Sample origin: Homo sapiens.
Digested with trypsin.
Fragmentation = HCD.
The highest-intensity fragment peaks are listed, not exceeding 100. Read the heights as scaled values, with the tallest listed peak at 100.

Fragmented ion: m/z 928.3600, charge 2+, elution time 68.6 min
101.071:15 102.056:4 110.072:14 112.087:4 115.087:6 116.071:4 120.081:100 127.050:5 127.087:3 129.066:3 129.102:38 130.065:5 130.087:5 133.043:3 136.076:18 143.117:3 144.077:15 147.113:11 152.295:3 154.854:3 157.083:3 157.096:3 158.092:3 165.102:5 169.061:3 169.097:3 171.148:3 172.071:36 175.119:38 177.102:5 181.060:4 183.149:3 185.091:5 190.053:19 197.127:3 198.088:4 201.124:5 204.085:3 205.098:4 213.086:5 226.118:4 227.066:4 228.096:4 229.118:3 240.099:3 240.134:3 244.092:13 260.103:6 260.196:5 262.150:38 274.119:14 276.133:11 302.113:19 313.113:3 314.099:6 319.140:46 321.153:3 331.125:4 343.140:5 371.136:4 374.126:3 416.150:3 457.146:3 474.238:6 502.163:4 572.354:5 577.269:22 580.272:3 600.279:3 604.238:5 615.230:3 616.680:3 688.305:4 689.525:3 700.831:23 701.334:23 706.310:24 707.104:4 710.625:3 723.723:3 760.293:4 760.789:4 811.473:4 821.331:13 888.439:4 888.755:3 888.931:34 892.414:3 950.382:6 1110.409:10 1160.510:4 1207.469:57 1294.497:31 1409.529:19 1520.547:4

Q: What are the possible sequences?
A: NGFQDSPC(+57.02)EDEWESR
Confidence: almost certain, 99%
Next best: none

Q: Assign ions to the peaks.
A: 120.081 [Imm-F], 1207.469 [y9], 319.140 [b3], 262.150 [y2], 175.119 [y1], 172.071 [b2], 1294.497 [y10], 706.310 [y5], 577.269 [y4], 302.113 [b3-17], 1409.529 [y11], 101.071 [Imm-Q], 144.077 [a2], 244.092 [internal QD], 821.331 [y6], 276.133 [internal FQ], 1110.409 [y8], 950.382 [y7], 177.102 [internal GF-28], 185.091 [internal SP], 604.238 [y9^2+], 1520.547 [y12-17], 112.087 [Imm-R-17], 688.305 [y5-18], 205.098 [internal GF], 331.125 [internal QDS], 760.789 [y12-17^2+], 102.056 [Imm-E], 760.293 [y12-18^2+], 158.092 [y1-17], 157.096 [internal SP-28], 313.113 [internal QDS-18], 133.043 [Imm-C(cam)]

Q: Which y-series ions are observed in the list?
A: y1, y2, y4, y5, y6, y7, y8, y9, y10 and y11.